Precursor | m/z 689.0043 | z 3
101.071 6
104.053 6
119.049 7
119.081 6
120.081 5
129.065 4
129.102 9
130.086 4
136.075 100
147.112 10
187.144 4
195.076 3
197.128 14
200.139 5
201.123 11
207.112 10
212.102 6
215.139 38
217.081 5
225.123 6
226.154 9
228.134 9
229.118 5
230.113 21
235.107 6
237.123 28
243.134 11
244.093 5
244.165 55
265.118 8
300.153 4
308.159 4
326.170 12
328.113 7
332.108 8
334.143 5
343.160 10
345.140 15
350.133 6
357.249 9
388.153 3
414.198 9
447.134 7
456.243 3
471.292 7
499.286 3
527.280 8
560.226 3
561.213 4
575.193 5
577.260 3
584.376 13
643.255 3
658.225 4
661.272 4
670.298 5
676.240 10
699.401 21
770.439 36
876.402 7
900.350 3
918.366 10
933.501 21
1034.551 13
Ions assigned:
101.07	imm(Q)
129.10	y_1-18
130.09	y_1-17
136.08	imm(Y)
147.11	y_1
200.14	int(LN-28)
201.12	int(DI-28)
207.11	int(YA-28)
212.10	int(TQ-18)
215.14	a_2
217.08	int(DT)
225.12	b_2-18
226.15	y_2-18
228.13	int(LN)
229.12	int(DI)
230.11	int(TQ)
235.11	int(YA)
237.12	int(TY-28)
243.13	b_2
244.09	int(QD)
244.17	y_2
265.12	int(TY)
300.15	int(ADL)
326.17	b_3-18
332.11	int(DTN[Deamidated])
343.16	int(DLN)
345.14	int(TQD)
350.13	int(YAD)
357.25	y_3
414.20	int(ADLN)
447.13	int(DTN[Deamidated]D)
456.24	int(DLNL)
471.29	y_4
584.38	y_5
670.30	b_6-18
699.40	y_6
770.44	y_7
900.35	b_8-18
918.37	b_8
933.50	y_8
1034.55	y_9
Likeliest peptide: EITQDTN[Deamidated]DITYADLNLPK
How sure: 80%
Alternatives: EITQ[Deamidated]DTNDITYADLNLPK, 15%
From protein: Tyrosine-protein phosphatase non-receptor type substrate 1 (SIRPA, P78324)
Residues: 419-436
Protein's organism: Homo sapiens
Precursor neutral mass: 2063.991 Da

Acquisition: Species sampled: Homo sapiens. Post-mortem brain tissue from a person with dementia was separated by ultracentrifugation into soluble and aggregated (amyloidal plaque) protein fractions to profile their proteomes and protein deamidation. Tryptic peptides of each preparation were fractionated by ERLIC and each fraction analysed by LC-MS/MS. Experimental condition: run type: fraction series; material: post-mortem brain tissue; clinical group: dementia; fraction: ERLIC fraction 17. The proteins had been digested by trypsin. MS2 fragmentation method: HCD.